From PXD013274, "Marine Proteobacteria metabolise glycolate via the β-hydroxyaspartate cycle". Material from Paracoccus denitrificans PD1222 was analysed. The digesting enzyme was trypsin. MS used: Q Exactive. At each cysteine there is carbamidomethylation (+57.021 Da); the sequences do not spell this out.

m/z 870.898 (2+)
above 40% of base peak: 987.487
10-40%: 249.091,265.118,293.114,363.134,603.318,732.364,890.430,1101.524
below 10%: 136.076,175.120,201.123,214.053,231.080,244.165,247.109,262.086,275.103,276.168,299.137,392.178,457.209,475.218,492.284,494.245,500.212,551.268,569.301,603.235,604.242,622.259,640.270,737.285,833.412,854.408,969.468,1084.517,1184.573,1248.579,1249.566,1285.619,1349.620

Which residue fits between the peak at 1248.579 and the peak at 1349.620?
Subtraction gives 101.041, which matches the residue mass of threonine (T) (101.048).

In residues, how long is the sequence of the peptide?
It has 17 residues.

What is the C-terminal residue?
Residue: arginine (R).

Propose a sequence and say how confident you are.
- EYVTM[+15.9949]NPGTEGGGGVTR	0.99

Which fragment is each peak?
y1	175.120
y2	276.168
y7	603.318
y8	732.364
y9	833.412
y10	890.430
y11	987.487
y11²⁺	494.245
y12	1101.524
y12²⁺	551.268
y13	1248.579
y14	1349.620
b2	293.114
b3	392.178
b5	640.270
y11-H2O	969.468
y12-NH3	1084.517
y13-CH4SO	1184.573
y14-CH4SO	1285.619
b2-H2O	275.103
b4-H2O	475.218
b5-H2O	622.259
b6-NH3	737.285
a2	265.118
VT internal	201.123
TM[+15.9949]-H2O internal	231.080
TM[+15.9949] internal	249.091
M[+15.9949]N internal	262.086
TM[+15.9949]N internal	363.134
immonium Y	136.076

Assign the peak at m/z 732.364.
Ion: y8. m/z: 732.364. Corresponds to the last 8 residues (EGGGGVTR), charge 1+.